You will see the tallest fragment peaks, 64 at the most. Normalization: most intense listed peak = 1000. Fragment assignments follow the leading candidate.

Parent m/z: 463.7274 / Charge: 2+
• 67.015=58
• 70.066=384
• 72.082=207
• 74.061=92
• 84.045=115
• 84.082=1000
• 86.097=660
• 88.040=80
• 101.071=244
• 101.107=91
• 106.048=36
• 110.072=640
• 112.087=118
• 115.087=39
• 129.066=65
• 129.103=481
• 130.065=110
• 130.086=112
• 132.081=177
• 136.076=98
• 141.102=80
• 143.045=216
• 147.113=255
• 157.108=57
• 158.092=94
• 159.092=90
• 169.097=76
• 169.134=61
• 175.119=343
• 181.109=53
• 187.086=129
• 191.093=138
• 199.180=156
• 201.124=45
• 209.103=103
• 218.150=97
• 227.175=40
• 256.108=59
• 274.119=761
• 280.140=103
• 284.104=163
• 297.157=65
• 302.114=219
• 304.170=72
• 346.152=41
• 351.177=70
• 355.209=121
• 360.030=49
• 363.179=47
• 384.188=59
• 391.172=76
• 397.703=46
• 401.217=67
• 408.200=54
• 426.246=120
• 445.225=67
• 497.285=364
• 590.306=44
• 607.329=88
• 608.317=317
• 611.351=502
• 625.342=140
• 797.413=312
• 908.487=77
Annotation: 84.082: immonium K-17, 274.119: a2, 110.072: immonium H, 129.103: y1-18, 497.285: y5, 608.317: y6-17, 147.113: y1, 101.071: immonium Q, 302.114: b2, 284.104: b2-18, 625.342: y6, 355.209: y3, 426.246: y4, 84.045: immonium Q-17, 130.086: y1-17, 280.140: AAH internal, 218.150: y2, 101.107: immonium K, 159.092: immonium W, 88.040: a1, 351.177: AAHA internal, 408.200: QAAH internal, 397.703: y7-17(2+), 201.124: y2-17, 346.152: b6-18(2+)
Putative peptide: DWQAAHAK
Confidence in the match: 0.99
Modified residues: none
Theoretical neutral mass: 925.4406 Da
Precursor mass error: -0.4 ppm
Explained intensity: 53%
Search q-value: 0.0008
Protein match: Glycogen debranching enzyme (glgX2, A0ABY3YVZ3)
Position in protein: 642-649
Protein's organism: Streptomyces rimosus

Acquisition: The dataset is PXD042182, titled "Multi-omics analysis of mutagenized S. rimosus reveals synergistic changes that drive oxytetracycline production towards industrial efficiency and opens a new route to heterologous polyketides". Source species: Streptomyces rimosus subsp. rimosus. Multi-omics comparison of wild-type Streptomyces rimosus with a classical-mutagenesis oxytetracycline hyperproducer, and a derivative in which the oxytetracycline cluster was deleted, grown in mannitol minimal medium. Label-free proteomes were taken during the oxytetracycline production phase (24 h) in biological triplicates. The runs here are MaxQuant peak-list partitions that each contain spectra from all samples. Digestion: trypsin. Spectrometer: Q Exactive HF. Processing: isotope clusters collapsed and converted to charge 1; other peaks left as measured.